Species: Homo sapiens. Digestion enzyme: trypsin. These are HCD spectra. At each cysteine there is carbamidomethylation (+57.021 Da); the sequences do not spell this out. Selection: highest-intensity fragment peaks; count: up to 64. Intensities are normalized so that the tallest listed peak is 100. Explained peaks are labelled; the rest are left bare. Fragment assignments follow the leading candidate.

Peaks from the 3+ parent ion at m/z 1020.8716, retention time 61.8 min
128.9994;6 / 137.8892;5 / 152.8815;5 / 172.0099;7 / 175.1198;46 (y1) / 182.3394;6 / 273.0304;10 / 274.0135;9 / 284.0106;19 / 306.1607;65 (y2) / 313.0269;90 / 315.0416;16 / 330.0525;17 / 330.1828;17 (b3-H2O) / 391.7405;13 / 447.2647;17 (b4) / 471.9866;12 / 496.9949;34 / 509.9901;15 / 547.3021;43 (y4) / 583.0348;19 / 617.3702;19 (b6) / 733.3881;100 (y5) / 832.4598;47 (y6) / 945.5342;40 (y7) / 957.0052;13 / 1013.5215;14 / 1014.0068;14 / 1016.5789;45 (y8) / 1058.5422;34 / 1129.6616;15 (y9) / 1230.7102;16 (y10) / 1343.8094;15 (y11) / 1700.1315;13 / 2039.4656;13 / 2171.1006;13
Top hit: FSLVGIGGQDLNDGN(deam)QTLTLALVWQLMR
Posterior probability: 0.30
Competing matches: FSLVGIGGQDLN(deam)DGNQTLTLALVWQLMR (prob. 0.25); FSLVGIGGQDLNDGNQ(deam)TLTLALVWQLMR (prob. 0.20); FSLVGIGGQ(deam)DLNDGNQTLTLALVWQLMR (prob. 0.15)
Species: Homo sapiens; Precursor neutral mass: 3059.593 Da